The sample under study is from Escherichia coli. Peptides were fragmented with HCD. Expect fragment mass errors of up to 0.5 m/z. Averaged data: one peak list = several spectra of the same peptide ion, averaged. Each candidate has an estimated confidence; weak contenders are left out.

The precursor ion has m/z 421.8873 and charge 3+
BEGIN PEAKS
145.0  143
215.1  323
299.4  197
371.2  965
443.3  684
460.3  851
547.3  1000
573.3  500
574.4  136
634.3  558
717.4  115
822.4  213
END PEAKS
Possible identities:
1. RTIAMGSSDGLR, probability 99%
Modifications: none; Calculated monoisotopic mass: 1262.6401 Da; Order not fixed by the main ion series: R1-I3, D9-G10, L11-R12
Ion assignments:
BEGIN PEAKS
145.0  143 y2++
215.1  323 none
299.4  197 none
371.2  965 b3
443.3  684 y4-NH3
460.3  851 y4
547.3  1000 y5
573.3  500 b5
574.4  136 b5 isotope
634.3  558 y6
717.4  115 b7
822.4  213 y8
END PEAKS